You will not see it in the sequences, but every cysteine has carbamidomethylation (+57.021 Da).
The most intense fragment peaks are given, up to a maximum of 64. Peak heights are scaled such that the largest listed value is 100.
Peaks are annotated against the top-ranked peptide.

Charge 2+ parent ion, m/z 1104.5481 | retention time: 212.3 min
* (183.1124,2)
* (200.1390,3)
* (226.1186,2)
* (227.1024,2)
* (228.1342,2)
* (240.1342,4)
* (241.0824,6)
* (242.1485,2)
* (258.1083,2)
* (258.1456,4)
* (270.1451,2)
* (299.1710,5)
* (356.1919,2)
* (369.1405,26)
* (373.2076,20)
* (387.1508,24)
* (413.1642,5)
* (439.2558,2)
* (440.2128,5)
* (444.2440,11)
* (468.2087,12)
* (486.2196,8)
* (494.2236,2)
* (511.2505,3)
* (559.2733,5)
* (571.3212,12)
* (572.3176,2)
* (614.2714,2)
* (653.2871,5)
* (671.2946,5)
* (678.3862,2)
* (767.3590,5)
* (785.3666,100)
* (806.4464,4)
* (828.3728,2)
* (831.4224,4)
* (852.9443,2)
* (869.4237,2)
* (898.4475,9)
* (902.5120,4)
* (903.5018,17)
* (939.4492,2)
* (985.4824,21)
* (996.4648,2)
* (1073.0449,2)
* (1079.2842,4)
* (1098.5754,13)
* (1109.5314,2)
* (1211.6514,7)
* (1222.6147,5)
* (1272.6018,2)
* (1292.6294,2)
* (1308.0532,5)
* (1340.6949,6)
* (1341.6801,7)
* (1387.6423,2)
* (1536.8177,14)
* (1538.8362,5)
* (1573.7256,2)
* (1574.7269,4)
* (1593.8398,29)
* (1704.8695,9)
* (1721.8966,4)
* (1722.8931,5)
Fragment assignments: y7 at 785.37, y15 at 1593.84, b3-H2O at 369.14, b3 at 387.15, y9 at 985.48, y3 at 373.21, y14 at 1536.82, y10 at 1098.58, b4-H2O at 468.21, y4 at 444.24, y8 at 898.45, y16-NH3 at 1704.87, b4 at 486.22, y11 at 1211.65, y12 at 1340.69, b2-H2O at 241.08, y16 iso1 at 1722.89, b11 at 1222.61, y5 at 559.27, y7-H2O at 767.36, b6-H2O at 653.29, b6 at 671.29, PEDA internal at 413.16, y2-H2O at 258.15, y16 at 1721.90, QV-CO internal at 200.14, EQ internal at 258.11, b9 at 996.46, PE internal at 227.10, PVEL internal at 439.26, y16-NH3^2+ at 852.94, b5 at 614.27, b10 at 1109.53, QV internal at 228.13, QVQ internal at 356.19, b12-NH3 at 1292.63
Sequence: EEQVQGPVELLSIPEDAPEK isolated at M+1 (probable)
Chemical formula: C96H155N23O36
Matched intensity: 77%
Source protein: ESF1 homolog (ESF1, Q9H501)
Residues: 396-415
Order not shown by the fragments: E1-Q3, P7-V8, P14-E15, P18-K20

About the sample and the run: The sample under study is from Homo sapiens. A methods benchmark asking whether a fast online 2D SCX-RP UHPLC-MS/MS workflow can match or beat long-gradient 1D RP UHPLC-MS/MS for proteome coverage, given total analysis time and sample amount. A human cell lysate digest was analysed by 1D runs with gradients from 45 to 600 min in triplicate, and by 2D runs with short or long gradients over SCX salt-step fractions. Experimental condition: material: cell lysate tryptic digest; method: 1D RP UHPLC-MS/MS, 360 min gradient. Proteins were cut into peptides with trypsin. Fragmentation | HCD.